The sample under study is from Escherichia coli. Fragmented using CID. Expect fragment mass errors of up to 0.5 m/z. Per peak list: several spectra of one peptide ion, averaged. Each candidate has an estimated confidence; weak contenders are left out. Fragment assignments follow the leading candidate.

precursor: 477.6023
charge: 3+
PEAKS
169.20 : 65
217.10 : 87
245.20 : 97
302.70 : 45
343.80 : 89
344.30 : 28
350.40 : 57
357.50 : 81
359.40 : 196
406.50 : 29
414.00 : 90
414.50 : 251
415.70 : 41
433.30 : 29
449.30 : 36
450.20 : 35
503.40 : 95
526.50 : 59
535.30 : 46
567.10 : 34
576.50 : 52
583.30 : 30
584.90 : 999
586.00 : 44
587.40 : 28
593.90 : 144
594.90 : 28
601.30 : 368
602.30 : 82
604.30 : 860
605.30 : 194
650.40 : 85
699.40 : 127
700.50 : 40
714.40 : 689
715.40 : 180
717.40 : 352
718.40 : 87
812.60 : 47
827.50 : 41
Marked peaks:
  217.10 a2
  245.20 b2
  302.70 y5(2+)
  344.30 b3
  357.50 b6(2+)
  359.40 y6(2+)
  414.50 b7(2+)
  503.40 y4
  535.30 y9-18(2+)
  583.30 b5-18
  584.90 y10-18(2+)
  587.40 y5-17
  593.90 y10(2+)
  601.30 b5
  602.30 b5+i
  604.30 y5
  605.30 y5+i
  650.40 y11-18(2+)
  699.40 y6-18
  700.50 y6-18+i
  714.40 b6
  715.40 b6+i
  717.40 y6
  718.40 y6+i
  827.50 b7
Proposed peptides:
1) LMVEQILTDLQK [0.99]
Modifications: none
Chemical formula: C63H111N15O20S
Matched intensity: 88%
Cleavages seen: 6 of 11
From protein: UDP-glucose 4-epimerase (galE, P09147)
Position in protein: 154-165
Organism: Escherichia coli